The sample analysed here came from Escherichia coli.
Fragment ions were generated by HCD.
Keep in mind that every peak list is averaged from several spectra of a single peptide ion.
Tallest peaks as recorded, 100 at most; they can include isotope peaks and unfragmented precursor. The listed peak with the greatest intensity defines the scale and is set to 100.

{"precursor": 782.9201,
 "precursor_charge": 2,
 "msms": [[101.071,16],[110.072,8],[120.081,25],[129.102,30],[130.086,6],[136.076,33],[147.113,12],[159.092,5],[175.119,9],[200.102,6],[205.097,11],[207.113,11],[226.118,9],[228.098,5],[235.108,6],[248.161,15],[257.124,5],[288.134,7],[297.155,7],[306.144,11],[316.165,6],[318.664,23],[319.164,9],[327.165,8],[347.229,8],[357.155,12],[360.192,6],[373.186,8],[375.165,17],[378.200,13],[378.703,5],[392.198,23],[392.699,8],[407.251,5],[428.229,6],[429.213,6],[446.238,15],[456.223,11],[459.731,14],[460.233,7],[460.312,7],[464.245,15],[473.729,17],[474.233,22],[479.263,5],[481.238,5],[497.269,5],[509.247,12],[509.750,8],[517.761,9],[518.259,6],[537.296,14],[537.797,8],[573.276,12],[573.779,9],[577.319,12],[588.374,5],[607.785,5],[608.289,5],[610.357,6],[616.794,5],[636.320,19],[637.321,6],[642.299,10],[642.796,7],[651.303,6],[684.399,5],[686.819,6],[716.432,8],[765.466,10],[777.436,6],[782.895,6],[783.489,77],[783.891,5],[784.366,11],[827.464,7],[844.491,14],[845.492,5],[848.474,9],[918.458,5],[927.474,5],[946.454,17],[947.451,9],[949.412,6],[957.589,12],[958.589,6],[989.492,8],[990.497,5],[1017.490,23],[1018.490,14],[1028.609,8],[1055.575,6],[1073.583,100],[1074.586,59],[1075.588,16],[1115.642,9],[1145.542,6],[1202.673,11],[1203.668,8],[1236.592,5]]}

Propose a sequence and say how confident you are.
YAQSSALQQQLVTK - very high, 99%

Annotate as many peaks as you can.
imm Q: 101.071
y1-H2O: 129.102
y1-NH3: 130.086
imm Y: 136.076
y1: 147.113
a2: 207.113
b2: 235.108
y2: 248.161
y3: 347.229
y4: 460.312
y5: 588.374
y6: 716.432
y7-NH3: 827.464
y7: 844.491
y7 iso1: 845.492
y9: 1028.609
y10: 1115.642
y11: 1202.673
y11 iso1: 1203.668

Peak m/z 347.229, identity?
m/z 347.229 is y3: the last 3 residues (VTK), charge 1+.